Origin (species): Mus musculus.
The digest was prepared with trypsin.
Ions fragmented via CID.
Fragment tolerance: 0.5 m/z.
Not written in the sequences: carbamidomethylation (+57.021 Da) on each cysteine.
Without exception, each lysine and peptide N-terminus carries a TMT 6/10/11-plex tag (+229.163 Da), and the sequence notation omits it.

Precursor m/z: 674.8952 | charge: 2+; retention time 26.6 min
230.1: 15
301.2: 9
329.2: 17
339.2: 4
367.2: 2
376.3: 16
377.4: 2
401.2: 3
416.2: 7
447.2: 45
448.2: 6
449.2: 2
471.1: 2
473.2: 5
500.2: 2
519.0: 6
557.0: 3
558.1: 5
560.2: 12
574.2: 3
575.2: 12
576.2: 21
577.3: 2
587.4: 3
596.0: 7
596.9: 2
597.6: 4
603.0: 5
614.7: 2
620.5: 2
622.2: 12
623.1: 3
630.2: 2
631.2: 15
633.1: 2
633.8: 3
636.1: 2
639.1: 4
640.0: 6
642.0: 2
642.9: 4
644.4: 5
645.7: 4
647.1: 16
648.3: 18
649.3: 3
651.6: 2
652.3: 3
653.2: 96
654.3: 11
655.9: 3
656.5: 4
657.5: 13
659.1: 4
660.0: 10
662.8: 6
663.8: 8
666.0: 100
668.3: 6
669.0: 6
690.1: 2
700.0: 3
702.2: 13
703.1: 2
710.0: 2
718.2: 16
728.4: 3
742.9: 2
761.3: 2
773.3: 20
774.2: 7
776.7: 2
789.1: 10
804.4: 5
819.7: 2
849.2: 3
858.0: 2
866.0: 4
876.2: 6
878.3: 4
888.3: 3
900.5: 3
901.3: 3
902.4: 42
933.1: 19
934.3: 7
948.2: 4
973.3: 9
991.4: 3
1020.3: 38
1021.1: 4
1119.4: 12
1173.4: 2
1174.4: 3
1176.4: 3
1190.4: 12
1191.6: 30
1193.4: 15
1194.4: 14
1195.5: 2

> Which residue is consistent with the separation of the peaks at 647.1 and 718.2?
The separation is 71.1, consistent with alanine (A) at residue mass 71.0.

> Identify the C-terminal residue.
Lysine, symbol K.

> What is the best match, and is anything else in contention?
- VSGSAAAEAK | secure, 99%

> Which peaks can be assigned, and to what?
301.2	a1
329.2	b1
376.3	y1
377.4	y1 M+1
416.2	b2
447.2	y2
448.2	y2 M+1
473.2	b3
560.2	b4
576.2	y3
577.3	y3 M+1
631.2	b5
647.1	y4
666.0	precursor-18^2+
702.2	b6
703.1	b6 M+1
718.2	y5
773.3	b7
774.2	b7 M+1
789.1	y6
902.4	b8
973.3	b9
1020.3	y9
1021.1	y9 M+1

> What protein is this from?
Attractin (Atrn, Q9WU60), residues 89 to 98.

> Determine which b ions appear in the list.
b1, b2, b3, b4, b5, b6, b7, b8 and b9.

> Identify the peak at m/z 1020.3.
The annotation at m/z 1020.3 is y9, which stands for the last 9 residues (SGSAAAEAK), charge 1+.